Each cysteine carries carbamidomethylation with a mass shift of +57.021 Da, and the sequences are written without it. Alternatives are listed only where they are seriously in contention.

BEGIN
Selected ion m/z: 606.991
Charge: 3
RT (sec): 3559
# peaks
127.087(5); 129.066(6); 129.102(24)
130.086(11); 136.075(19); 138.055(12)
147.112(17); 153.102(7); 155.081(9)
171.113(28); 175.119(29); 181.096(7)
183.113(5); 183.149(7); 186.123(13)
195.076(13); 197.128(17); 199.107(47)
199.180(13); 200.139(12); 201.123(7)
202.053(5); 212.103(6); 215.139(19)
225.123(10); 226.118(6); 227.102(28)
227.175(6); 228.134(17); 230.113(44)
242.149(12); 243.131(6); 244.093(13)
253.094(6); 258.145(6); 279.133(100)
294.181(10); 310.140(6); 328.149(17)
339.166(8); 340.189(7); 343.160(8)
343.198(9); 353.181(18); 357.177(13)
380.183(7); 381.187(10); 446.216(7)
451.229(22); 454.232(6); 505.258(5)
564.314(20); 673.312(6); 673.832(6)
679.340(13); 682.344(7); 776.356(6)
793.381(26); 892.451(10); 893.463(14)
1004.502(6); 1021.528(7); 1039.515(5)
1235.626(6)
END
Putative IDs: {"TQLLQDVQDENKLFK": 0.99}
Mods: none; Elemental formula: C80H131N21O27; Intensity explained: 19%; Bond coverage: 8 of 14; Protein: Kinectin (KTN1, Q86UP2)
Identified fragments: 230.113 = b2; 129.102 = y1-H2O; 147.112 = y1; 893.463 = y7; 130.086 = y1-NH3; 294.181 = y2; 343.198 = b3; 1021.528 = y8; 682.344 = y11^2; 1004.502 = y8-NH3; 212.103 = b2-H2O; 673.832 = y11-NH3^2; 1235.626 = y10

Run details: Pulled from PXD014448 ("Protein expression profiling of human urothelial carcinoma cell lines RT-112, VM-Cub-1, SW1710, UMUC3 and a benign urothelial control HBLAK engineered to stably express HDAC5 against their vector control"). The sample originates from Homo sapiens. The sample: strain: RT-112; material: cultured cells; genotype: HDAC5 overexpression (lentiviral); health: urothelial carcinoma; medium: DMEM GlutaMAX with 10% fetal calf serum. The proteins were cleaved with trypsin. The measurements used Q Exactive as the mass spectrometer and HCD for fragmentation.